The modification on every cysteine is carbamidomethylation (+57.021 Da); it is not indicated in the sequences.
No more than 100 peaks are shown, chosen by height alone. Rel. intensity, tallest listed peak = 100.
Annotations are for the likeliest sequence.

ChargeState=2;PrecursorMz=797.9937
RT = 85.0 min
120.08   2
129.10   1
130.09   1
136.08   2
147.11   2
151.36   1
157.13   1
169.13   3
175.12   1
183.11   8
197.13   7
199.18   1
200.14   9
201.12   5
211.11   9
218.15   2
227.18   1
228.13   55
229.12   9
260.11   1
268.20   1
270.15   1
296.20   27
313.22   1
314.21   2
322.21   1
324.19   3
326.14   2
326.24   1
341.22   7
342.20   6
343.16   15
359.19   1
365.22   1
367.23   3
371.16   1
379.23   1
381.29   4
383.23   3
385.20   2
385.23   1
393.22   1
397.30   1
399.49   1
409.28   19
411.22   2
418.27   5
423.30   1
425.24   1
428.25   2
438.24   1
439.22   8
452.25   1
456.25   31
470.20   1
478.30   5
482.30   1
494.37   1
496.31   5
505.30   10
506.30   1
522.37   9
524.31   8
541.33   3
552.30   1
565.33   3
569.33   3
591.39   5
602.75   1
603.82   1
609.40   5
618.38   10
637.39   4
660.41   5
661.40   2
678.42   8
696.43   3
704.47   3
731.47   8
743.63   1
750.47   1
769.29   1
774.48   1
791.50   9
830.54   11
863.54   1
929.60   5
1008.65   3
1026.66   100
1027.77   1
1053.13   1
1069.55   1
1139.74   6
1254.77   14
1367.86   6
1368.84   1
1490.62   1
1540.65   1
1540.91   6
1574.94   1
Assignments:
mz,ion
147.11,y1 +K
218.15,y2 +A
418.27,y4 +SI
505.30,y5 +S
618.38,y6 +L
731.47,y7 +I
830.54,y8 +V
929.60,y9 +V
1026.66,y10 +P
1139.74,y11 +I
1254.77,y12 +D
1367.86,y13 +I
228.13,b2 +LN
341.22,b3 +I
456.25,b4 +D
569.33,b5 +I
129.10,y1-H2O
130.09,y1-NH3
201.12,y2-NH3
314.21,y3-NH3
1008.65,y10-H2O
211.11,b2-NH3
324.19,b3-NH3
438.24,b4-H2O
439.22,b4-NH3
552.30,b5-NH3
200.14,a2
313.22,a3
428.25,a4
541.33,a5
169.13,int(PV-CO)
197.13,int(PV)
199.18,int(IL-CO)
227.18,int(IL)
229.12,int(ID)
296.20,int(PVV)
326.24,int(VIL)
342.20,int(IDI)
343.16,int(NID)
359.19,int(SSIA)
409.28,int(IPVV)
425.24,int(DIPV)
522.37,int(PVVIL)
609.40,int(PVVILS)
506.30,y5 isotope
Top candidate: LNIDIPVVILSSIAK
ID confidence: 99%
Modified residues: none
Formula: C74H131N17O21
Monoisotopic mass: 1593.9705 Da
Precursor mass error: +1.4 ppm
Intensity explained: 78%
Bonds covered: 12 of 14
Source protein: Protein-glutamate methylesterase/protein-glutamine glutaminase (cheB, A0A0B7GRT4)
Protein positions: 74-88
Neutral mass: 1593.973 Da
Residues the ladder does not order: L1-N2, S12-I13

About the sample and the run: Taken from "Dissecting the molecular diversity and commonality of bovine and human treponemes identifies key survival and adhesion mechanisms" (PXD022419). Cleavage enzyme: trypsin. Instrument = Q Exactive.